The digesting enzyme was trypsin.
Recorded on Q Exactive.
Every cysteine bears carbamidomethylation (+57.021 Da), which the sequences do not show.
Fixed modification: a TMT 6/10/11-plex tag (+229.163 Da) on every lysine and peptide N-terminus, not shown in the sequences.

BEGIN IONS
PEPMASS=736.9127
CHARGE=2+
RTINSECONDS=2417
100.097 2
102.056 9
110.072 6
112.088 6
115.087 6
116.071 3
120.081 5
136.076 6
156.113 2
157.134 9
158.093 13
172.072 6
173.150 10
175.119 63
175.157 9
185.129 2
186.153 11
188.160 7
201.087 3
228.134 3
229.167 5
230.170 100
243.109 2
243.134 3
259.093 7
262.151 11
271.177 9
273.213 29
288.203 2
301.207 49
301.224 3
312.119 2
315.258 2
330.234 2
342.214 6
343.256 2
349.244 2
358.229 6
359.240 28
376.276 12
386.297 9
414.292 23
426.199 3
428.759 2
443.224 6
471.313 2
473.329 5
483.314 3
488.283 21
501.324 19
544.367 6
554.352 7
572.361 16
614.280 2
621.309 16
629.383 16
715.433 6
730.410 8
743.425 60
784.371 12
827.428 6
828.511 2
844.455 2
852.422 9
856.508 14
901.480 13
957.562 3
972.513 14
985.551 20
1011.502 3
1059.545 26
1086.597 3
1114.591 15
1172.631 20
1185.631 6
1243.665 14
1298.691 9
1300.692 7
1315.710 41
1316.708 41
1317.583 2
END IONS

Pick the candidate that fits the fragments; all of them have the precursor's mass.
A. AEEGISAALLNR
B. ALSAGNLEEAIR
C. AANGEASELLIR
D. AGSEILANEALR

B. Matches among the b and y ions: 4 for A, 20 for B, 6 for C and 11 for D.

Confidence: secure, 99%
Explained peaks: {"102.06": "imm(E)", "112.09": "imm(R-NH3)", "157.13": "internal-AI-CO", "158.09": "y1-NH3", "172.07": "internal-GN", "175.12": "y1", "185.13": "internal-AI", "201.09": "internal-EA", "228.13": "internal-NL", "230.17": "intact tag", "243.11": "internal-AGN", "243.13": "internal-LE", "259.09": "internal-EE", "271.18": "y2-NH3", "273.21": "a1", "288.20": "y2", "301.21": "b1", "342.21": "y3-NH3", "359.24": "y3", "386.30": "a2", "414.29": "b2", "473.33": "a3", "483.31": "b3-H2O", "488.28": "y4", "501.32": "b3", "544.37": "a4", "554.35": "b4-H2O", "572.36": "b4", "629.38": "b5", "715.43": "a6", "730.41": "y6", "743.43": "b6", "827.43": "y7-NH3", "828.51": "a7", "844.46": "y7", "856.51": "b7", "901.48": "y8", "957.56": "a8", "972.51": "y9", "985.55": "b8", "1059.55": "y10", "1086.60": "a9", "1114.59": "b9", "1172.63": "y11", "1185.63": "b10"}
Further peaks fit a co-eluting peptide: FEDYLNAESR/2 at m/z 736.86, with y2 262.15, b3 621.31, b4 784.37, y7 852.42, b6 1011.50